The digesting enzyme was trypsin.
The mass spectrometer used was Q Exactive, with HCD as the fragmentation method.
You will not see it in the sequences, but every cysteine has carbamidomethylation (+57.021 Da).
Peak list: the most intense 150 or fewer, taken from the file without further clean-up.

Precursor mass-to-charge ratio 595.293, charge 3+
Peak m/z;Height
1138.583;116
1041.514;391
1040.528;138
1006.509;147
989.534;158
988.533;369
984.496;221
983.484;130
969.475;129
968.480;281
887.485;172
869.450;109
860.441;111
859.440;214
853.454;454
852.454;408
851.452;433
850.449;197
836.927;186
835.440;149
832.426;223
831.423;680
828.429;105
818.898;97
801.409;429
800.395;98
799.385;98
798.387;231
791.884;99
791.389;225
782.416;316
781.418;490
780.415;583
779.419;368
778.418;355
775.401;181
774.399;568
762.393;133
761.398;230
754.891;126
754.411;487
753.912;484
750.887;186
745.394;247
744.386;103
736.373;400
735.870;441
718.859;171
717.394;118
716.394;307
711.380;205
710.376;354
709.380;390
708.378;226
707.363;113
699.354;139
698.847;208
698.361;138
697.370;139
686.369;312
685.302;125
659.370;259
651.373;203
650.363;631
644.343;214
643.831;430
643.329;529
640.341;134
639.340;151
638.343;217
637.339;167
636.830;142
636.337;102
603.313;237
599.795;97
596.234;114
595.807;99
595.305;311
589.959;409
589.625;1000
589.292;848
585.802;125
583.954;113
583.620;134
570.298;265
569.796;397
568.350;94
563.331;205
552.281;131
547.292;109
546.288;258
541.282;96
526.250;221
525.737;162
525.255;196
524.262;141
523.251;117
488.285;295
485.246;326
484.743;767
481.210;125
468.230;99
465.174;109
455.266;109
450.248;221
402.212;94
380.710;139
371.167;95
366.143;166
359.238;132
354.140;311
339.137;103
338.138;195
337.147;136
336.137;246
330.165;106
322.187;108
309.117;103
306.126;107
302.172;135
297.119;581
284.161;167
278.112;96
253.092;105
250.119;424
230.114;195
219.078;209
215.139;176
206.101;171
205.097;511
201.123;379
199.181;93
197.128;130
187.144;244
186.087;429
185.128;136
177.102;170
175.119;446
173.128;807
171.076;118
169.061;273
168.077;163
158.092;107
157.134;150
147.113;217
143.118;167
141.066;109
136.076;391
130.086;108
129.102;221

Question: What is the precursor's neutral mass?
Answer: Taking the proton mass 1.00728 off the m/z and then multiplying by 3 gives 1782.857 Da.

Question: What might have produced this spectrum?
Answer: QGQGQFGLHDLDEAIR
Reliability: high

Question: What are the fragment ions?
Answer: y1+ 175.12; y3+ 359.24; y4+ 488.29; y5+ 603.31; y6+ 716.39; y7+ 831.42; y8+ 968.48; y8++ 484.74; y9++ 541.28; y10+ 1138.58; y10++ 569.80; y11++ 643.33; y12++ 707.36; y13++ 735.87; b2+ 186.09; b4+ 371.17; y12-H2O++ 698.36; y12-NH3++ 698.85; y14-NH3++ 791.39; b2-H2O+ 168.08; b2-NH3+ 169.06; b3-NH3+ 297.12; b4-NH3+ 354.14; b7-H2O+ 685.30; b8-H2O+ 798.39; b9-H2O++ 468.23; b10-H2O++ 525.74; a2+ 158.09; prec-H2O+++ 589.29; y8++ M+1 485.25; y10++ M+1 570.30; prec-H2O+++ M+1 589.63; prec-H2O+++ M+2 589.96; y11++ M+1 643.83; y12-NH3++ M+1 699.35; y6+ M+1 717.39; y13++ M+1 736.37; y14-NH3++ M+1 791.88; b8-H2O+ M+1 799.39; b8-H2O+ M+2 800.40; y7+ M+1 832.43; y8+ M+1 969.48

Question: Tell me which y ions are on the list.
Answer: y1, y3, y4, y5, y6, y7, y8, y9, y10, y11, y12 and y13.

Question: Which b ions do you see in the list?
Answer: b2 and b4.